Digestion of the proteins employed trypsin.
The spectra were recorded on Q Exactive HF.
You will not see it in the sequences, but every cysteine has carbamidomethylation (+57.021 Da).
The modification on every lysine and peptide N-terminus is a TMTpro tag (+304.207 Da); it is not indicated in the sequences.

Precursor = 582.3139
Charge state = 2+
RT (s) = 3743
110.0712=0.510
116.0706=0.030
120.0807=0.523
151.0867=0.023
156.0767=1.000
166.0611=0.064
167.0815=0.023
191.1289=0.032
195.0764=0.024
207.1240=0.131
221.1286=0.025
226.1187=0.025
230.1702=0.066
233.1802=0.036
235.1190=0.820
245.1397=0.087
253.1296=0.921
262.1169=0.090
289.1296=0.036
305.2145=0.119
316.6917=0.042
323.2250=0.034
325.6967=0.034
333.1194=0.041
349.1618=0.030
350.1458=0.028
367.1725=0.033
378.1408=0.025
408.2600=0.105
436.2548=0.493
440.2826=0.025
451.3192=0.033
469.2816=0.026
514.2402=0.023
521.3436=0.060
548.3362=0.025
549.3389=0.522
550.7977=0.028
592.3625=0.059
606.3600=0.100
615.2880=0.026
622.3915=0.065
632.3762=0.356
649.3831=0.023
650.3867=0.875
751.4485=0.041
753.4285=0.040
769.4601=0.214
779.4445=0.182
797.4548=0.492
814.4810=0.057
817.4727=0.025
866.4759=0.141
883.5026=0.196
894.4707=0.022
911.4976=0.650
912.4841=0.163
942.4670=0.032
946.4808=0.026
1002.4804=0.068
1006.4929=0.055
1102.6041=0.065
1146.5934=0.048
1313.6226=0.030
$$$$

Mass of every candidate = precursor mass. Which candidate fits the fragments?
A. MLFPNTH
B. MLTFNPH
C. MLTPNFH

B

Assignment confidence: firm, 99%
Matched peaks: 110.0712 imm H, 120.0807 imm F, 156.0767 y1, 235.1190 y2-H2O, 253.1296 y2, 262.1169 int(FN), 305.2145 whole tag, 349.1618 y3-H2O, 350.1458 y3-NH3, 367.1725 y3, 408.2600 a1, 436.2548 b1, 514.2402 y4, 521.3436 a2, 549.3389 b2, 615.2880 y5, 622.3915 a3, 632.3762 b3-H2O, 650.3867 b3, 769.4601 a4, 779.4445 b4-H2O, 797.4548 b4, 883.5026 a5, 894.4707 b5-NH3, 911.4976 b5